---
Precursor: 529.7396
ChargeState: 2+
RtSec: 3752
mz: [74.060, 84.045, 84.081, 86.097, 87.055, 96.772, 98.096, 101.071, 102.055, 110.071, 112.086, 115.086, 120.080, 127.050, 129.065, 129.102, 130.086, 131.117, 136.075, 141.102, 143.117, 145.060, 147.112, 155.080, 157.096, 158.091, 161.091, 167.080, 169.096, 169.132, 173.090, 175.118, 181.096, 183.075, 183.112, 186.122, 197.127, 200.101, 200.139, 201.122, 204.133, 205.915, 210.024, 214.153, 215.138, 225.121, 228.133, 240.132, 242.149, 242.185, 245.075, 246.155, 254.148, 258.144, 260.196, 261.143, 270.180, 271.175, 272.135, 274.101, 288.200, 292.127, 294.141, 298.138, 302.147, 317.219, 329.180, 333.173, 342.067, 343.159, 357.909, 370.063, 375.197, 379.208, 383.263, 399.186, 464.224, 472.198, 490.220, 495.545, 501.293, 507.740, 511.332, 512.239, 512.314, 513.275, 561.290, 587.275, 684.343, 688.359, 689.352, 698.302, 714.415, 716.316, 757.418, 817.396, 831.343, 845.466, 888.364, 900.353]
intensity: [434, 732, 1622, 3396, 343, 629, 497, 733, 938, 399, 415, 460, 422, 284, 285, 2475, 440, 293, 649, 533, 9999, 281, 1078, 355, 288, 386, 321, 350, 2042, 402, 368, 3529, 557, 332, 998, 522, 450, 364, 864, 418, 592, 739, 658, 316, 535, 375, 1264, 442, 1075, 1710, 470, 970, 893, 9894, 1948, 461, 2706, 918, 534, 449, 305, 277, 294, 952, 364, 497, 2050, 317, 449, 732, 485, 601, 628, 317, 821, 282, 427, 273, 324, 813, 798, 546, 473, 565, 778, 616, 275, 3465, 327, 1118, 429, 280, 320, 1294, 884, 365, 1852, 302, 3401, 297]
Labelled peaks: y(1) (175.118), y(2) (246.155), y(3) (375.197), y(4) (490.220), y(5) (587.275), y(5)^2 (294.141), y(6) (716.316), y(7) (831.343), y(8) (888.364), b(2) (228.133), b(3) (343.159), b(4) (472.198), y(1)-NH3 (158.091), y(6)-H2O (698.302), a(1) (143.117), a(2) (200.139), immonium E-H2O (84.045), immonium L/I (86.097), immonium E (102.055), immonium R-NH3 (112.086)
Rank 1: [+57.0215]-LGDEPDEAR (85%)
Mods: carbamidomethylation on the N-terminus | Calculated mass: 1057.4676 Da | Error: -2.8 ppm | Matched intensity: 36% | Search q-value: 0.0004 | Precursor neutral mass: 1057.465 Da | Stretches of unproven order: none

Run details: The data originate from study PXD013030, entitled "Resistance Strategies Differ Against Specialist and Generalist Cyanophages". Experimental condition: organism: Synechococcus; treatment: cyanophage infection. Proteolysis: trypsin. Peptides were fragmented with HCD and the spectra were recorded on Q Exactive.